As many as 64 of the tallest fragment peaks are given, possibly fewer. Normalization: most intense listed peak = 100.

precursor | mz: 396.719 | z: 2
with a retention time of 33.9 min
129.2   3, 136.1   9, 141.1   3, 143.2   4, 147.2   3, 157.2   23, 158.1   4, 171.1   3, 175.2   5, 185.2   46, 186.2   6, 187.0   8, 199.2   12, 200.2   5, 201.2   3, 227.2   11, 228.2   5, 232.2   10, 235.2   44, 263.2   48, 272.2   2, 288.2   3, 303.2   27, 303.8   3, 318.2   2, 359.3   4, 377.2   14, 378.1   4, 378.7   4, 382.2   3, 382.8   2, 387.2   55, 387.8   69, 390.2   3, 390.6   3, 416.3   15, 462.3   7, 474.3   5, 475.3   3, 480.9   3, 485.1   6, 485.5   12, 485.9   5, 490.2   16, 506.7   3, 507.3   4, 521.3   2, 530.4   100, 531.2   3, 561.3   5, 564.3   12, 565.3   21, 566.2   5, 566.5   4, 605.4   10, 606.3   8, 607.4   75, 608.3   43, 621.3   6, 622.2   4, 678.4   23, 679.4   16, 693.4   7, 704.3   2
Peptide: VYNLAGR
Confidence in the match: 99%
Alternative assignments: none in contention
Elemental formula: C35H57N11O10 | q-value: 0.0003 | Source protein: leucine--tRNA ligase (AB1Y20_018897, A0AB34JT32) | Protein positions: 757-763 | Protein's organism: Prymnesium parvum | Measured neutral mass: 791.423 Da | Residues the ladder does not order: none
Labelled peaks:
129.2   3 ?, 136.1   9 immonium Y, 141.1   3 ?, 143.2   4 ?, 147.2   3 ?, 157.2   23 y1-H2O+, 158.1   4 ?, 171.1   3 ?, 175.2   5 y1+, 185.2   46 ?, 186.2   6 ?, 187.0   8 ?, 199.2   12 ?, 200.2   5 ?, 201.2   3 ?, 227.2   11 ?, 228.2   5 ?, 232.2   10 y2+, 235.2   44 a2+, 263.2   48 b2+, 272.2   2 ?, 288.2   3 ?, 303.2   27 y3+, 303.8   3 ?, 318.2   2 ?, 359.3   4 b3-H2O+, 377.2   14 b3+, 378.1   4 b3+ isotope, 378.7   4 ?, 382.2   3 ?, 382.8   2 ?, 387.2   55 ?, 387.8   69 p-H2O++, 390.2   3 ?, 390.6   3 ?, 416.3   15 y4+, 462.3   7 a4+, 474.3   5 ?, 475.3   3 ?, 480.9   3 ?, 485.1   6 ?, 485.5   12 ?, 485.9   5 ?, 490.2   16 b4+, 506.7   3 ?, 507.3   4 ?, 521.3   2 ?, 530.4   100 y5+, 531.2   3 y5+ isotope, 561.3   5 b5+, 564.3   12 ?, 565.3   21 ?, 566.2   5 ?, 566.5   4 ?, 605.4   10 ?, 606.3   8 ?, 607.4   75 ?, 608.3   43 ?, 621.3   6 ?, 622.2   4 ?, 678.4   23 ?, 679.4   16 ?, 693.4   7 y6+, 704.3   2 ?

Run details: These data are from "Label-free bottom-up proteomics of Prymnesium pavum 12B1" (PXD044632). Sample from Prymnesium parvum. The sample: strain: 12B1; material: lyophilized cell pellet; extract: tryptic peptides (urea/SDS lysate). For digestion, trypsin was used. MS2 spectra: CID, acquired on Orbitrap Fusion. Fragment masses are of low resolution, good to about 0.5 m/z.